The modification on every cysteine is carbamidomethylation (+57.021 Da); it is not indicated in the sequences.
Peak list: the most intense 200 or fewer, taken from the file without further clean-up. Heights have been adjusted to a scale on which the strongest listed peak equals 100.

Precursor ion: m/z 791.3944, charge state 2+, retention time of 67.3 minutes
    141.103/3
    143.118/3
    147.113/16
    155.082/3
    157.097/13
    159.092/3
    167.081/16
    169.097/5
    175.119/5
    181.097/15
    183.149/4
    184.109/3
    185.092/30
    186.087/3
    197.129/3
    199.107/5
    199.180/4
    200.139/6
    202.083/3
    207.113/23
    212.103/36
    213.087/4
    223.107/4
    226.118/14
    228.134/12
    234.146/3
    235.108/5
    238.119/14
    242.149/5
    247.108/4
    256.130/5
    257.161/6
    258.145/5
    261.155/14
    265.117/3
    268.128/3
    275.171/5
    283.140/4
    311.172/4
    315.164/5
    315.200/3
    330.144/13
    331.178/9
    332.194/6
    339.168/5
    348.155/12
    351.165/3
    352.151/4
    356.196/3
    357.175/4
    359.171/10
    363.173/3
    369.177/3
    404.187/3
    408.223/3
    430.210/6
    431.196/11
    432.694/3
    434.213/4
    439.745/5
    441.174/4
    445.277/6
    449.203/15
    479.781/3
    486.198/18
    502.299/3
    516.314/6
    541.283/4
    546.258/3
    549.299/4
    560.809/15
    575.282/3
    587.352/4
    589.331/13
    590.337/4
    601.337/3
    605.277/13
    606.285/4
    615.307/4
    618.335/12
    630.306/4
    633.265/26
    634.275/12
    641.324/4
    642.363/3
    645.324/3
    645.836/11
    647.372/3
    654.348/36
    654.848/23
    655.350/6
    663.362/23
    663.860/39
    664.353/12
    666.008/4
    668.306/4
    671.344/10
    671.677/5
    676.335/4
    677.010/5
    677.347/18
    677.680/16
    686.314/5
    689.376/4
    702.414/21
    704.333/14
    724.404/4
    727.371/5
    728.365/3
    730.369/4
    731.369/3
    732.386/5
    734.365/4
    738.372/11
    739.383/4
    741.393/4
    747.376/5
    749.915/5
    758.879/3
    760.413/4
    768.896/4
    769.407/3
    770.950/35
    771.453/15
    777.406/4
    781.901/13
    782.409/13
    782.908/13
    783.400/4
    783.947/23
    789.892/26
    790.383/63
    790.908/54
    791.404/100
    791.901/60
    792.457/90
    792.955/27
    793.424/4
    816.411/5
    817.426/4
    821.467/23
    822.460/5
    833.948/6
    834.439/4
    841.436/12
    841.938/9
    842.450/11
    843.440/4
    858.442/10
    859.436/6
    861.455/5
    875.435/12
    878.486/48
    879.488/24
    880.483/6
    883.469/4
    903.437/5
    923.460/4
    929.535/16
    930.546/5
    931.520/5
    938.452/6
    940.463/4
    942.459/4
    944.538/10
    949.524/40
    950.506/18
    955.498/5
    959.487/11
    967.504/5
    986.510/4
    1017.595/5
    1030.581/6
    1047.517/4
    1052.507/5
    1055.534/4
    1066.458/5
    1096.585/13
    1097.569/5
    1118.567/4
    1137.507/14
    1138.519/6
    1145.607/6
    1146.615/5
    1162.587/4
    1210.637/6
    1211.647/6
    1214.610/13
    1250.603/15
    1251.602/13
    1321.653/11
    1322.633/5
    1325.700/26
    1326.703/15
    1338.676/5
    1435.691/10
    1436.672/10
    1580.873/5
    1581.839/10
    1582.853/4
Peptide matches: {"[-17.0265]-QYPNFAGPHAALANK": "99%"}
PTMs: cyclisation to pyroglutamate on the N-terminus
Theoretical neutral mass: 1580.7736 Da
Intensity explained: 23%
Bonds covered: 13 of 14
Source protein: Eukaryotic translation initiation factor 2A (EIF2A, Q9BY44)
Position in protein: 202-216
Order taken from the database: Q1-Y2
Identified fragments: 147.113 [y1], 226.118 [int AGP], 247.108 [a2], 261.155 [y2], 315.164 [y3-NH3], 332.194 [y3], 359.171 [int PNF], 430.210 [int PNFA], 439.745 [y9 2+], 445.277 [y4], 486.198 [b4], 516.314 [y5], 587.352 [y6], 605.277 [a5], 606.285 [a5 iso1], 633.265 [b5], 645.836 [y13-NH3 2+], 654.348 [y13 2+], 654.848 [y13 2+ iso1], 655.350 [y13 2+ iso2], 724.404 [y7], 727.371 [y14-NH3 2+], 821.467 [y8], 861.455 [y9-NH3], 878.486 [y9], 879.488 [y9 iso1], 949.524 [y10], 1066.458 [b10], 1096.585 [y11], 1137.507 [b11], 1138.519 [b11 iso1], 1210.637 [y12], 1211.647 [y12 iso1], 1250.603 [b12], 1251.602 [b12 iso1], 1321.653 [b13], 1435.691 [b14]

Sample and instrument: This one is from Homo sapiens. The sample: strain: NB4; material: cells; medium: RPMI-1640; method: label-free nanoLC-MS/MS, Q Exactive, Top10 HCD. Precursors were fragmented using HCD.